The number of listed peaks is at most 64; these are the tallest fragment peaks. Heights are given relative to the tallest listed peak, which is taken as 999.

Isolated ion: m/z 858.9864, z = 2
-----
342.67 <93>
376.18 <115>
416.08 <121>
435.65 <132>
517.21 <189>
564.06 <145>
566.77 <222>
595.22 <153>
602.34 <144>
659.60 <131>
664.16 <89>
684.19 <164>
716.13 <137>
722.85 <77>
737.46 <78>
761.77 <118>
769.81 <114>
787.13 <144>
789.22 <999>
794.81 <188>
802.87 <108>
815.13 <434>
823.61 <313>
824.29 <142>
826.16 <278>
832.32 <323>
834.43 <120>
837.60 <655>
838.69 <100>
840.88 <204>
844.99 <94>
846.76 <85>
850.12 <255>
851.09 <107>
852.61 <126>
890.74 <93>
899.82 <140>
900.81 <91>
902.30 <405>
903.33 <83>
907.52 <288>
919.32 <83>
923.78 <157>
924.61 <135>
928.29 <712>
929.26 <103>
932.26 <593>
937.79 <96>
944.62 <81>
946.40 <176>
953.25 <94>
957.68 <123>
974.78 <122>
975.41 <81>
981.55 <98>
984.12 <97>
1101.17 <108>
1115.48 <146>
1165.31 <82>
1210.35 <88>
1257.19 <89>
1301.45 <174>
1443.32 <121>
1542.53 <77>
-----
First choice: (+229.16)-WWNVLPANMK(+229.16) (confidence 0.99)
Modified residues: a TMT 6/10/11-plex tag on the N-terminus and a TMT 6/10/11-plex tag on K10
Formula: C76[13C]8H127N17[15N]2O17S
Calculated monoisotopic mass: 1715.9587 Da
Bonds covered: 7 of 9
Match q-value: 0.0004
From protein: Endosome/lysosome-associated apoptosis and autophagy regulator family member 2 (Elapor2, Q3UZV7)
Residues: 441-450
Taxon: Mus musculus
Peak annotations:
789.22,y_5
928.29,b_5
815.13,b_4
902.30,y_6
1301.45,y_9
1115.48,y_8
716.13,b_3
416.08,b_1
376.18,y_1
929.26,b_5 isotope
1210.35,b_8
903.33,y_6 isotope

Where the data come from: The sample under study is from Mus musculus. The proteins underwent trypsin digestion. Method used for fragmentation: CID. Low-resolution MS/MS; allow 0.5 m/z on fragment masses.